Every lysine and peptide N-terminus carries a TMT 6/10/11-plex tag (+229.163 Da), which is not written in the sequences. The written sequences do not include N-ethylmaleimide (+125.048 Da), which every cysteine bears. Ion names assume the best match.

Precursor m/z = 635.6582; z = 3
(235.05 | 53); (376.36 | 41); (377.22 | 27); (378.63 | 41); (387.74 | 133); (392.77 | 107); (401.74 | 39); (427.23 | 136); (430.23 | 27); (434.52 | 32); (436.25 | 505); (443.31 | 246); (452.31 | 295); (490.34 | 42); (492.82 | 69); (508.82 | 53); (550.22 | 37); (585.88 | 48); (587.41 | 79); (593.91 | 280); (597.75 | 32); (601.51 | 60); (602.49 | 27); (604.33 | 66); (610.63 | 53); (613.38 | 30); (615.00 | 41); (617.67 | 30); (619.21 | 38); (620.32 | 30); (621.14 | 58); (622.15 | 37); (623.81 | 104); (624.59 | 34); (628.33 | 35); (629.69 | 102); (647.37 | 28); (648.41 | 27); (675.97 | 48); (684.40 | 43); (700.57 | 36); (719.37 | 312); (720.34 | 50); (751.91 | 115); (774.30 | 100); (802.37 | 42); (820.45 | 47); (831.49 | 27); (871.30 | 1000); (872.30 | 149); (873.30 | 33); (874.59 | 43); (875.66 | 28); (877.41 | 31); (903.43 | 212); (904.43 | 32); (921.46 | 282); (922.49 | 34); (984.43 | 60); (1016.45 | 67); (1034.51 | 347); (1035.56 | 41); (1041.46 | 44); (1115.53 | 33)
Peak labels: 550.22 is y3, 774.30 is y5, 387.74 is y5(2+), 871.30 is y6, 436.25 is y6(2+), 984.43 is y7, 492.82 is y7(2+), 593.91 is y9(2+), 490.34 is b2, 604.33 is b3, 719.37 is b4, 820.45 is b5, 921.46 is b6, 1034.51 is b7, 619.21 is y4-H2O, 427.23 is y6-H2O(2+), 802.37 is b5-H2O, 903.43 is b6-H2O, 452.31 is b6-H2O(2+), 629.69 is precursor-H2O(3+), 720.34 is b4 13C, 872.30 is y6 13C, 922.49 is b6 13C, 1035.56 is b7 13C
Call: FLNDTTLPHSCFR
Confidence in the match: 99%
Molecular formula: C83[13C]4H130N21[15N]O24S
Calculated mass: 1903.9454 Da
Mass error: +3.9 ppm
Matched intensity: 69%
Species: Mus musculus
Order not fixed by the main ion series: F1-L2, H9-S10, C11-R13

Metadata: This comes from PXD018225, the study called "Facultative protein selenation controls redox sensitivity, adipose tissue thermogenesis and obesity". Sample organism: Mus musculus. Peptides were produced with trypsin as the protease. Fragment spectra were generated by CID and measured on LTQ Orbitrap Velos. Fragment masses are of low resolution, good to about 0.5 m/z.